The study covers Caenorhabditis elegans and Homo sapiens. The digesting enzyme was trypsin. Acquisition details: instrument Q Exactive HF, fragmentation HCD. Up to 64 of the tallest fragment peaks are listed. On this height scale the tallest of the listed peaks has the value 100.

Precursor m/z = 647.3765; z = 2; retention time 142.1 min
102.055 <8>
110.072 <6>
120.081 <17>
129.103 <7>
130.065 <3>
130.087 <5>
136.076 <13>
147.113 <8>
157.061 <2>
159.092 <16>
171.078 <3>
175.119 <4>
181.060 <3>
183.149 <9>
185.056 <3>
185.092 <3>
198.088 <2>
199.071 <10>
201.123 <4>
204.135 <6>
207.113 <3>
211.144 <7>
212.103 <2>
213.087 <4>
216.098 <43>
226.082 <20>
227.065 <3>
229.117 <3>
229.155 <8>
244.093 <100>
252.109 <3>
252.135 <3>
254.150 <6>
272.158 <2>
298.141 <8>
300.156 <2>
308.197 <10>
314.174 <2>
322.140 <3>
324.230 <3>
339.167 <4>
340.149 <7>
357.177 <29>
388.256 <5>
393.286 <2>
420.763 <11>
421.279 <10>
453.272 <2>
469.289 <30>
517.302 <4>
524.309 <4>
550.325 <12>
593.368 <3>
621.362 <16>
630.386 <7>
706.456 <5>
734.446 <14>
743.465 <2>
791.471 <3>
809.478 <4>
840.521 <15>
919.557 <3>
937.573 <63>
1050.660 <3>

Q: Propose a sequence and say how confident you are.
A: {"NEIPPILEALGK": 0.99}

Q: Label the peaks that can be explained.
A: 244.093 -> b2; 937.573 -> y9; 216.098 -> a2; 469.289 -> y9(2+); 357.177 -> b3; 226.082 -> b2-H2O; 621.362 -> internal-PPILEA; 840.521 -> y8; 550.325 -> internal-PPILE; 420.763 -> y8(2+); 308.197 -> internal-IPP; 421.279 -> internal-IPPI; 183.149 -> internal-IP-CO; 102.055 -> immonium E; 147.113 -> y1; 129.103 -> y1-H2O; 630.386 -> y6; 211.144 -> internal-IP; 340.149 -> b3-NH3; 204.135 -> y2; 388.256 -> y4; 130.087 -> y1-NH3; 517.302 -> y5; 524.309 -> internal-PILEA; 339.167 -> b3-H2O; 919.557 -> y9-H2O; 1050.660 -> y10; 324.230 -> internal-PIL; 227.065 -> b2-NH3; 314.174 -> internal-LEA; 453.272 -> internal-PILE; 743.465 -> y7

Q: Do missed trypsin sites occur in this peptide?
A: No missed sites.

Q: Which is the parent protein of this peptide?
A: Ran GTPase-activating protein 2 (ran-2, P34342, Caenorhabditis elegans), residues 521 to 532.

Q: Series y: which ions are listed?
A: y1, y2, y4, y5, y6, y7, y8, y9 and y10.